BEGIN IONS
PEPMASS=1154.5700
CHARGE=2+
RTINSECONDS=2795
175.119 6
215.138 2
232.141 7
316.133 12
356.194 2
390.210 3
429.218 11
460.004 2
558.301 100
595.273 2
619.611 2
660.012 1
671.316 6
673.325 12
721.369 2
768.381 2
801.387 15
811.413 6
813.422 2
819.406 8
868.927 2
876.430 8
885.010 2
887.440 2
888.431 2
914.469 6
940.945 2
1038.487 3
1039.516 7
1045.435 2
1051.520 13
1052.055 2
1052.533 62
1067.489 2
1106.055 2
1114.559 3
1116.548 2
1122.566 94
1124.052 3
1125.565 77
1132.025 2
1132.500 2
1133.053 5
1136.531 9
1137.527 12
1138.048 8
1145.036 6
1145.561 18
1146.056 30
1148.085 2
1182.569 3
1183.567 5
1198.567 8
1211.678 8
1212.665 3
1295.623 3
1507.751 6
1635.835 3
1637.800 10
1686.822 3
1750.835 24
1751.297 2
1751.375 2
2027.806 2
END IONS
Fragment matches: 175.119 is y1 +R, 390.210 is y3 +SQ, 558.301 is y5 +PA, 673.325 is y6 +D, 801.387 is y7 +Q, 914.469 is y8 +I, 1051.520 is y9 +H, 1182.569 is y10 +M, 811.413 is y14²⁺, 868.927 is y15²⁺ +N[Deamidated], 1507.751 is b13, 1750.835 is b15 +QD, 1067.489 is b19²⁺, 1145.561 is prec-H2O²⁺, 1146.056 is prec-NH3²⁺
Best match: AC[Carbamidomethyl]VLQN[Deamidated]PQTIMHIQDPASQR - 75% / AC[Carbamidomethyl]VLQ[Deamidated]NPQTIMHIQDPASQR - 10% / something else - 15%
Taxon: Homo sapiens; Observed mass: 2307.125 Da

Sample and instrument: Biological source: Homo sapiens. The peptides come from proteins digested with trypsin. Ion dissociation was performed by HCD.